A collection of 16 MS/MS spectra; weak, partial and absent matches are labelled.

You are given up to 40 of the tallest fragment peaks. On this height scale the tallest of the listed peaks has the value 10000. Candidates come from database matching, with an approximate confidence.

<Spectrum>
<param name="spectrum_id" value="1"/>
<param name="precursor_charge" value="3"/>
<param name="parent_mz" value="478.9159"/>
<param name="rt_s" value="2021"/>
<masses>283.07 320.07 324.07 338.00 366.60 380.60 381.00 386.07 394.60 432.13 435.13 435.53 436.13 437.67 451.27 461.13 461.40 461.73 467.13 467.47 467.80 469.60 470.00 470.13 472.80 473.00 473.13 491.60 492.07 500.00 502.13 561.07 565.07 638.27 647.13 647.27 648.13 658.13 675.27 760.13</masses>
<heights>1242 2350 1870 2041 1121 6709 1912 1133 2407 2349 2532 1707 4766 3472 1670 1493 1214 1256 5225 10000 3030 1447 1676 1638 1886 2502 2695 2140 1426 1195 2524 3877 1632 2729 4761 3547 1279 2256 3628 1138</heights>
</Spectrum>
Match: [TMTpro]-MPNLNEEQR
Est. probability: 99%
Matched intensity: 38%
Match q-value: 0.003
Peptide ends: one end was not made by the enzyme
Order taken from the database: P2-N3, E7-R9
Annotated peaks:
432.13 y3
561.07 y4
675.27 y5
338.00 y5^2
394.60 y6^2
436.13 b1
647.13 b3
380.60 b4^2
437.67 b5^2
502.13 b6^2
473.13 parent-H2O^3

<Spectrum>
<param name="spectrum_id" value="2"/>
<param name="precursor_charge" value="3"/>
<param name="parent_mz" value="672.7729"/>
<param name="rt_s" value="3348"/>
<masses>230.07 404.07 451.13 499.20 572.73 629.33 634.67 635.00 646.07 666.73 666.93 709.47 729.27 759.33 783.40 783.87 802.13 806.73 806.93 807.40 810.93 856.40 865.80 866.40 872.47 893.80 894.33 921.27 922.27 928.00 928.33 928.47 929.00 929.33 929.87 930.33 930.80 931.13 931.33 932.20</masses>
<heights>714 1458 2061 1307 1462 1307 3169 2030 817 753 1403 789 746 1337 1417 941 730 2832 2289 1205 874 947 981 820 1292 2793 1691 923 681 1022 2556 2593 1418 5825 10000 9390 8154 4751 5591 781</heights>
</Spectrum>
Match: [TMTpro]-VK[Glutaryl]ILFNK[TMTpro]K[TMTpro]
Est. probability: 40%
Next best: other (60%)
Annotated peaks:
451.13 y1
499.20 y3^2
572.73 y4^2
806.73 y7^2
404.07 b1
759.33 b3
872.47 b4
783.40 b7^2
866.40 y2-NH3
629.33 y5^2 or b2-NH3
666.93 parent-H2O^3

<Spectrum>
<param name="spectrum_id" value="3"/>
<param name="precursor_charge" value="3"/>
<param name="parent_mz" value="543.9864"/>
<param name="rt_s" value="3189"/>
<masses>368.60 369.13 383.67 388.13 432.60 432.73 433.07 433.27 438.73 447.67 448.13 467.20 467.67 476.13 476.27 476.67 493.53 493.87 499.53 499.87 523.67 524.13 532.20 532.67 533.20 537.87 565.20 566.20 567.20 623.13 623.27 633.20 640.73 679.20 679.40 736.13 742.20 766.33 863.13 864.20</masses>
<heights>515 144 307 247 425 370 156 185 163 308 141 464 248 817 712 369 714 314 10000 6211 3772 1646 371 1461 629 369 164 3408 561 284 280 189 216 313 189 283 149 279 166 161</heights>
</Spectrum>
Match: [TMTpro]-NGFIQSLK[TMTpro]D
Est. probability: 90%
Matched intensity: 33%
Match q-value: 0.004
Peptide ends: one end was not made by the enzyme
Order taken from the database: N1-F3, K8-D9
Annotated peaks:
566.20 y2
679.20 y3
766.33 y4
383.67 y4^2
447.67 y5^2
623.13 b3
368.60 b4^2
432.60 b5^2
532.67 b7^2
523.67 b7-H2O^2
476.13 b2 or b6^2
567.20 y2 isotope

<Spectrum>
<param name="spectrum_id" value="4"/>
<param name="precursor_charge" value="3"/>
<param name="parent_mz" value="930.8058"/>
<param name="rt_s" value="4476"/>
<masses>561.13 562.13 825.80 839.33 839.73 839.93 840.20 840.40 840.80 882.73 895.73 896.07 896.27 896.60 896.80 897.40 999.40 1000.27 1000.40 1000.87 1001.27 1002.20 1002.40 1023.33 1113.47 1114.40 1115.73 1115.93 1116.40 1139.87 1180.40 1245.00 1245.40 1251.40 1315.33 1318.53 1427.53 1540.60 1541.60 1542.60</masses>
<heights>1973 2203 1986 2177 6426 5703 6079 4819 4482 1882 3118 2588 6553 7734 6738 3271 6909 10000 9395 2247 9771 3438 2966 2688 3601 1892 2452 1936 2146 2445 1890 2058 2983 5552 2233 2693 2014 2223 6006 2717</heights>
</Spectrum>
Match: [TMTpro]-EQQN[Deamidated]AFYEILHLPNLNEEQR
Est. probability: 30%
Next best: [TMTpro]-EQQNAFYEILHLPNLN[Deamidated]EEQR (15%); [TMTpro]-EQQ[Deamidated]NAFYEILHLPNLNEEQR (10%); [TMTpro]-EQQNAFYEILHLPN[Deamidated]LNEEQR (10%); other (35%)
Annotated peaks (best match):
561.13 y4
999.40 y8
562.13 b2
1023.33 b6
1315.33 b8
1541.60 b10
839.73 b11^2
896.60 b12^2
1115.73 b16^2
1180.40 b17^2
1245.00 b18^2
1542.60 b10 isotope

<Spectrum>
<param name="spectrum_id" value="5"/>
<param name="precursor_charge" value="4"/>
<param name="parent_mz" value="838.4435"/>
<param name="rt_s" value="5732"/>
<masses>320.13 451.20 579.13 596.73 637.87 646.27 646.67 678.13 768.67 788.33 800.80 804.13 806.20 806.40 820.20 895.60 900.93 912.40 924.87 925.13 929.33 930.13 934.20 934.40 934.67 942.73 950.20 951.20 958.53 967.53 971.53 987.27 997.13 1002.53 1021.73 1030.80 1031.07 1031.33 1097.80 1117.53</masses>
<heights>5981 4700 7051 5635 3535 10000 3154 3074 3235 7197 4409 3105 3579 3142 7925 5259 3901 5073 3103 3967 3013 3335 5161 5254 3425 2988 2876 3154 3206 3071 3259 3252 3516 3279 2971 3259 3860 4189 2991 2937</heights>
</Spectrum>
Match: [TMTpro]-FLEQQNQVLQTK[Glutaryl]WELLQQVDTSTR
Est. probability: 40%
Next best: other (60%)
Annotated peaks:
579.13 y5
678.13 y6
806.20 y7
934.40 y8
1030.80 y16^2
950.20 b5
1031.33 b13^2
1021.73 y16-H2O^2 or y16-NH3^2

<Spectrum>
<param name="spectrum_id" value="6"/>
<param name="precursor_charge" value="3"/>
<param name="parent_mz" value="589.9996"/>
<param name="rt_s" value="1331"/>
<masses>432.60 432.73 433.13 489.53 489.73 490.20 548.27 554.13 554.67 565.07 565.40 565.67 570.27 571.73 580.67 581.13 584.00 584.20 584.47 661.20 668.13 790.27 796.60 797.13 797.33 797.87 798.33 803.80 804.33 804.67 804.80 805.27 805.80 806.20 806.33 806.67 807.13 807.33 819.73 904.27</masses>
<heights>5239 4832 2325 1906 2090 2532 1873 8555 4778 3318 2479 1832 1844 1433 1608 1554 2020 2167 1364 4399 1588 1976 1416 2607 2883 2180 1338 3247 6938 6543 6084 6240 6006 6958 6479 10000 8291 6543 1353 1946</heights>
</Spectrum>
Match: [TMTpro]-QLN[Deamidated]ENK[TMTpro]QER
Est. probability: 90%
Next best: [TMTpro]-Q[Deamidated]LNENK[TMTpro]QER (5%)
Matched intensity: 22%
Order taken from the database: L2-N3, K6-E8
Annotated peaks (best match):
432.60 y4^2
490.20 y5^2
554.13 y6^2
433.13 b1
661.20 b3
790.27 b4
904.27 b5
797.33 b8^2
584.20 parent-H2O^3

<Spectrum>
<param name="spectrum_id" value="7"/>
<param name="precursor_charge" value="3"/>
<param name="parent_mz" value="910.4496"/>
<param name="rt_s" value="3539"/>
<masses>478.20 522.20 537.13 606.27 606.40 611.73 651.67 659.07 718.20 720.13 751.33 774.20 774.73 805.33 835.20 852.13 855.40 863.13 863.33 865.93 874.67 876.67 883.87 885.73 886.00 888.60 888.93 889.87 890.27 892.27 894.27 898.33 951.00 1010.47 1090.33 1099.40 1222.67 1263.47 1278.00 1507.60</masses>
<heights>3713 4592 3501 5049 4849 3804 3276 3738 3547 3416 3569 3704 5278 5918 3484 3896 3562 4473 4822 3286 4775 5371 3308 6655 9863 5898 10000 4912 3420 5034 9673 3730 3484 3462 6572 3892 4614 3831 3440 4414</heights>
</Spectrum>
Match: [TMTpro]-IGGDAATTVN[Deamidated]NSTPDFGFGGQK[Glutaryl]R
Est. probability: 20%
Next best: [TMTpro]-IGGDAATTVNN[Deamidated]STPDFGFGGQK[Glutaryl]R (20%); other (60%)
Annotated peaks (best match):
659.07 y5
863.33 y7
1010.47 y8
1099.40 y20^2
718.20 b5
890.27 b7
1090.33 b9
1507.60 b13
1278.00 b22^2

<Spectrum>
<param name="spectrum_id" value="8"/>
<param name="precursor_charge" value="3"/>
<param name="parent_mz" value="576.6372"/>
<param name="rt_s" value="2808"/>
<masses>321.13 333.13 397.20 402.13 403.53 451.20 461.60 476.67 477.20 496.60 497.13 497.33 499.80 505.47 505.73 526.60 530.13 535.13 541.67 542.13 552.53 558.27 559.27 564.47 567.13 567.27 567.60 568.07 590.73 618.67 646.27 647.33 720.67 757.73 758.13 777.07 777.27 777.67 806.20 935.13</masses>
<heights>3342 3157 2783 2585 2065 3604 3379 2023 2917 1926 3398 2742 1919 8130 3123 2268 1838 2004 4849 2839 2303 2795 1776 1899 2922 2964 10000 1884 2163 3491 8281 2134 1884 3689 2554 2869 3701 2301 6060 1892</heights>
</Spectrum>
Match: [TMTpro]-IK[Succinyl]FEM[Oxidation]EQNLR
Est. probability: 85%
Next best: other (15%)
Matched intensity: 36%
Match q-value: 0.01
Order taken from the database: I1-K2
Annotated peaks:
402.13 y3
530.13 y4
806.20 y6
403.53 y6^2
935.13 y7
541.67 y8^2
646.27 b2
397.20 b3^2
461.60 b4^2
535.13 b5^2
720.67 b8^2
777.27 b9^2
590.73 b6-H2O^2
647.33 b2 isotope

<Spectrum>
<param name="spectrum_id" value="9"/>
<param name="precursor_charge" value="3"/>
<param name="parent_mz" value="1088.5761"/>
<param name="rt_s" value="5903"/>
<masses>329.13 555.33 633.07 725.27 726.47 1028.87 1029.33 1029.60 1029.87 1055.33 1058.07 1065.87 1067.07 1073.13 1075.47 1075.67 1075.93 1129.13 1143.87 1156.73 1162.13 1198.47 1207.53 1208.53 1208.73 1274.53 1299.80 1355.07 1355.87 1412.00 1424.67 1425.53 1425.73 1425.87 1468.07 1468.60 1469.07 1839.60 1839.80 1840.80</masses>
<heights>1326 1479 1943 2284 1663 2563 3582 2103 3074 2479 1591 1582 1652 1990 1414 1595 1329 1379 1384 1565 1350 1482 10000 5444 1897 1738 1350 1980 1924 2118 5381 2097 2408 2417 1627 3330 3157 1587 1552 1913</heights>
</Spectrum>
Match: [TMTpro]-VSDK[Glutaryl]VM[Oxidation]IPQDEYPEINFVGLLIGPR
Est. probability: 40%
Next best: other (60%)
Annotated peaks:
329.13 y3
555.33 y5
725.27 y7
1198.47 y11
1424.67 y13
1029.33 y18^2
1207.53 b7
1839.60 b12
1355.07 b20^2
1412.00 b21^2
1468.60 b22^2
1425.53 y13 isotope

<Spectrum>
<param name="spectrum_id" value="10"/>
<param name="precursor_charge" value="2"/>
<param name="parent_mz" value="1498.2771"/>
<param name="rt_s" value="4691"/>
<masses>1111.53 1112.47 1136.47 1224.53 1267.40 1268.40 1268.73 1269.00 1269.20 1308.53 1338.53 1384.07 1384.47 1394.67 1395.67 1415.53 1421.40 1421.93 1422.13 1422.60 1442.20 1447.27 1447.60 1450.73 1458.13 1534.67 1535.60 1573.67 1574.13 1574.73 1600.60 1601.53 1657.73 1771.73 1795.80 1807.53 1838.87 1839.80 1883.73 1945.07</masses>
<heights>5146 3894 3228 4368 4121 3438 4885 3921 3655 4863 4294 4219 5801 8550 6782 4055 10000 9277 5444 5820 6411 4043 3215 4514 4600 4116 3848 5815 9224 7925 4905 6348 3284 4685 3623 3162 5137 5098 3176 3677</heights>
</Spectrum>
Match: [TMTpro]-SVDETTQAMAFDGIIFQGQSLK[TMTpro] via the M+1 peak
Est. probability: 35%
Next best: [TMTpro]-SVDETTQAMAFDGIIFQGQ[Deamidated]SLK[TMTpro] (5%); [TMTpro]-SVDETTQAMAFDGIIFQ[Deamidated]GQSLK[TMTpro] (5%); other (55%)
Annotated peaks (best match):
1111.53 y7
1224.53 y8
1394.67 y10
1136.47 b8
1267.40 b9
1338.53 b10
1600.60 b12
1657.73 b13
1883.73 b15
1112.47 y7 isotope
1268.40 b9 isotope
1395.67 y10 isotope

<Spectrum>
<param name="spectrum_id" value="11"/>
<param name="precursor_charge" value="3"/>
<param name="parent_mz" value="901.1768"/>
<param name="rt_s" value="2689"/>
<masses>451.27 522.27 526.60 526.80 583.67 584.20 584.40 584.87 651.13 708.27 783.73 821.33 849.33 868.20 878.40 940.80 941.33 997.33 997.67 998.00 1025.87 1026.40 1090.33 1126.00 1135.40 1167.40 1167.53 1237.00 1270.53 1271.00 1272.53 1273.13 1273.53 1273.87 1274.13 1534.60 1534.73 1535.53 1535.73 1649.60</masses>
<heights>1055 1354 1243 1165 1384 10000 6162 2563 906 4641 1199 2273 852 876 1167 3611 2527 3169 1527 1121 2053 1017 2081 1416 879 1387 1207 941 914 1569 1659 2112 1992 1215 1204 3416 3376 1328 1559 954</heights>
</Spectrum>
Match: [TMTpro]-SLK[TMTpro]DDPSQSTNVLGEAK[TMTpro]
Est. probability: 99%
Matched intensity: 49%
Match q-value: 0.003
Peptide ends: one end was not made by the enzyme
Order taken from the database: S1-D4, P6-S9, T10-V12
Annotated peaks:
451.27 y1
522.27 y2
651.13 y3
708.27 y4
821.33 y5
1135.40 y8
1534.60 y12
1649.60 y13
526.60 b4^2
1167.40 b5
584.20 b5^2
783.73 b9^2
940.80 b12^2
997.33 b13^2
1025.87 b14^2
1126.00 b16^2

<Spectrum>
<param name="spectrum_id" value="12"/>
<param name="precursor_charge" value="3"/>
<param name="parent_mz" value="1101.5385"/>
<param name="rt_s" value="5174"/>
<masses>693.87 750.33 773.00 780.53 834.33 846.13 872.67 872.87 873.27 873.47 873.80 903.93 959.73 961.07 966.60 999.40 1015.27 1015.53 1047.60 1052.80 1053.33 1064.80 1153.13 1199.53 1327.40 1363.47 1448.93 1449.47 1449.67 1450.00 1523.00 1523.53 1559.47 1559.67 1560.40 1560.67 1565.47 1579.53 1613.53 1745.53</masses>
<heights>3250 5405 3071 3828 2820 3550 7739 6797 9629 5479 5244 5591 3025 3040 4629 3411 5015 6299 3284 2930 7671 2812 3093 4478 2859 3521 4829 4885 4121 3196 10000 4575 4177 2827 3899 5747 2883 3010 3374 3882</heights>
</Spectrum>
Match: [TMTpro]-DQQSAFYEILNMPNLNEEQRNGFIQ
Est. probability: 60%
Next best: other (40%)
Annotated peaks:
1015.53 y17^2
834.33 b5
873.27 b12^2
1363.47 b20^2
1448.93 b22^2

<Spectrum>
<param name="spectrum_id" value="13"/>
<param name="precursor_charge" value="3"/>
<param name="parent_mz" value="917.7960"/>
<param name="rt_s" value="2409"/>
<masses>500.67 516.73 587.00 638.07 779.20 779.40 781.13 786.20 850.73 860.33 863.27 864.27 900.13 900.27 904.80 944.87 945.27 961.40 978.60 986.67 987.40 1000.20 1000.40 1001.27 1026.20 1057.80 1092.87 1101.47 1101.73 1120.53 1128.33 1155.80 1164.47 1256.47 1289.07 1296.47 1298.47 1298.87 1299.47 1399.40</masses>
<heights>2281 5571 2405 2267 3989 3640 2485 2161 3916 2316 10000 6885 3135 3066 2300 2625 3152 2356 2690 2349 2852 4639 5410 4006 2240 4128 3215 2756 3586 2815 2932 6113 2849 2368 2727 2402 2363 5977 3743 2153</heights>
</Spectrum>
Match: [TMTpro]-TQSSAS[Dehydrated]LAASYAAQQHPQAAASYR
Est. probability: 70%
Next best: [TMTpro]-TQS[Dehydrated]SASLAASYAAQQHPQAAASYR (5%); [TMTpro]-TQSS[Dehydrated]ASLAASYAAQQHPQAAASYR (5%); other (20%)
Annotated peaks (best match):
638.07 y6
863.27 y8
1000.40 y9
500.67 y9^2
1128.33 y10
1256.47 y11
781.13 y14^2
860.33 y16^2
987.40 y19^2
779.20 b5
961.40 b7
945.27 b16^2
1057.80 b18^2
1092.87 b19^2
1289.07 b23^2
1164.47 b21^2 or y23-H2O^2
864.27 y8 isotope
1001.27 y9 isotope

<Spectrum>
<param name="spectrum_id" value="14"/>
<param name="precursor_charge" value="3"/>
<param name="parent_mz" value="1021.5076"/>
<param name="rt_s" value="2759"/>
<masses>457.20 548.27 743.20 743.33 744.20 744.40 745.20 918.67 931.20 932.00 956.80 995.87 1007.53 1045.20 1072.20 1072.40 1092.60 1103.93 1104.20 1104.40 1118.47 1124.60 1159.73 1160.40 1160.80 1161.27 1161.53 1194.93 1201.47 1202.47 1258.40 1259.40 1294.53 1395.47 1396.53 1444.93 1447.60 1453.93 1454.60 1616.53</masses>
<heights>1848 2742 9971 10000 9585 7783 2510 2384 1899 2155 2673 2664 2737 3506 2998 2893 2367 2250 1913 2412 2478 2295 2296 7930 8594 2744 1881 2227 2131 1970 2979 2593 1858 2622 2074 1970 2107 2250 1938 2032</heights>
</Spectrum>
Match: [TMTpro]-ATAPVPTVGEGYGYGHESELS[Dehydrated]QASAAAR
Est. probability: 35%
Next best: other (65%)
Annotated peaks:
743.33 y8
1072.20 y11
1201.47 y12
1395.47 y14
918.67 y18^2
1258.40 y25^2
548.27 b3
1447.60 b12
931.20 b16^2
995.87 b17^2
1104.40 b19^2
1160.80 b20^2
1194.93 b21^2
1294.53 b23^2
1444.93 b27^2
457.20 y5-H2O
1202.47 y12 isotope
1396.53 y14 isotope

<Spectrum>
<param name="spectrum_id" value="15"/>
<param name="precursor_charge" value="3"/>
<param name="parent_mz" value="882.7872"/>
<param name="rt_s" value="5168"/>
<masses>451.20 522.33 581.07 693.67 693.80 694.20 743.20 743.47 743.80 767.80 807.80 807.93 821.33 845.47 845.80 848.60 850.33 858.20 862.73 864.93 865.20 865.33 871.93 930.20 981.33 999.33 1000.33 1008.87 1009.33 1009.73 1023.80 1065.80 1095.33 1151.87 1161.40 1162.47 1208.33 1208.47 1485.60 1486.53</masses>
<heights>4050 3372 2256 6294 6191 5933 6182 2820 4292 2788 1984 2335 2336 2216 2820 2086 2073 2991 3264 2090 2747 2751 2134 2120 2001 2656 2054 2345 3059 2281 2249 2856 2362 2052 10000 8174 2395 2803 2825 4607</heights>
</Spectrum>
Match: [TMTpro]-SVMTEEYK[Glutaryl]VPDGMVGFIIGR
Est. probability: 40%
Next best: other (60%)
Annotated peaks:
1161.40 y11
981.33 b6
693.67 b8^2
1485.60 b9
743.80 b9^2
1095.33 b16^2
1151.87 b17^2
1208.47 b18^2
1162.47 y11 isotope

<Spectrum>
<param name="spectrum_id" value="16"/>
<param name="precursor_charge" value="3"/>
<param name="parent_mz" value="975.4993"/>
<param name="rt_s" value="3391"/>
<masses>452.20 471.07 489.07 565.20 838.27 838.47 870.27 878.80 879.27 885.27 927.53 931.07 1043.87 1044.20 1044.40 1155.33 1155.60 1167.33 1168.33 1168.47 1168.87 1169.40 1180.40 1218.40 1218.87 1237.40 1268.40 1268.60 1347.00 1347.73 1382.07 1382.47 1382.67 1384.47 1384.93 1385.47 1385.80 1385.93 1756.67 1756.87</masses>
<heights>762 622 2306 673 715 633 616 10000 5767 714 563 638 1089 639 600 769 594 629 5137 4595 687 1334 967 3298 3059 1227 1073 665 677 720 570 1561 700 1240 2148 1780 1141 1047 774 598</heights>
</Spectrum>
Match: [TMTpro]-FLGSEGTGN[Deamidated]GQFLRPQGVAVDQEGR
Est. probability: 90%
Matched intensity: 48%
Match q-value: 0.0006
Order taken from the database: G3-E5, G6-N9, G10-R14, P15-D21, Q22-E23, G24-R25
Annotated peaks:
489.07 y4
1155.33 y11
1756.67 y16
878.80 y16^2
1043.87 y20^2
1180.40 y23^2
1237.40 y24^2
452.20 b1
565.20 b2
838.27 b5
1168.33 b9
885.27 b14^2
1218.40 b21^2
1347.00 b23^2
471.07 y4-H2O
927.53 y17-H2O^2

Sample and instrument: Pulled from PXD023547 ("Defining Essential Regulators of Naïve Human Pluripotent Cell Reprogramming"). organism=Homo sapiens. Conditions of this sample: material: pluripotent stem cell chromatin; extract: anti-PCGF3+5 chromatin immunoprecipitation (RIME). Proteins were digested with trypsin. Spectra were acquired by CID fragmentation; the instrument was Orbitrap Fusion Lumos. Fragment masses are of low resolution, good to about 0.5 m/z.